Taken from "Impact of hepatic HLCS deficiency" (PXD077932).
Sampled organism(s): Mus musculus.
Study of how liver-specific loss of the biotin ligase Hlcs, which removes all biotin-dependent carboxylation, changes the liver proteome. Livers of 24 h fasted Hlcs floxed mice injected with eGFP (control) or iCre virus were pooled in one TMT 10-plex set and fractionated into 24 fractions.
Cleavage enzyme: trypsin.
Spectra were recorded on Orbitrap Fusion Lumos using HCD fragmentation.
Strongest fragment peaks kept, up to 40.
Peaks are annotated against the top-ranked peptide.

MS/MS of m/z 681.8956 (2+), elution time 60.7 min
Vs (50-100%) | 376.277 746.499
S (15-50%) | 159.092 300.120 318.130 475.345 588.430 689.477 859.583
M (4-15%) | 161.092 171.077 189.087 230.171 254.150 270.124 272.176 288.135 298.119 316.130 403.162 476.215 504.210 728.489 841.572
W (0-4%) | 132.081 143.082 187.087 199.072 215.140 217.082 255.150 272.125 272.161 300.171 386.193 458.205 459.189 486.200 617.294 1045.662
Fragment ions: 159.09 is imm. W, 161.09 is a2, 171.08 is b2-H2O, 189.09 is b2, 199.07 is internal-SE-H2O, 215.14 is internal-TL, 217.08 is internal-SE, 230.17 is tag ion, 254.15 is internal-IGT-H2O, 272.16 is internal-IGT, 272.18 is internal-WI-CO, 288.14 is internal-EW-CO, 298.12 is internal-EW-H2O, 300.12 is b3-H2O, 300.17 is internal-WI, 316.13 is internal-EW, 318.13 is b3, 376.28 is y1, 403.16 is internal-SEW, 475.35 is y2, 476.22 is a4, 486.20 is b4-H2O, 504.21 is b4, 588.43 is y3, 617.29 is b5, 689.48 is y4, 728.49 is y5-H2O, 746.50 is y5, 841.57 is y6-H2O, 859.58 is y6, 1045.66 is y7
Ranking:
  TSEWIGTLVK[+229.1629] | 99%
PTMs: a TMT 6/10/11-plex tag on K10 | Formula: C60[13C]4H104N13[15N]O18 | Theoretical neutral mass: 1361.7758 Da | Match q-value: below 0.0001 | Protein: NADPH-dependent 3-keto-steroid reductase Hsd3b5 (Hsd3b5, Q61694) | Position in protein: 353-362 | Measured neutral mass: 1361.777 Da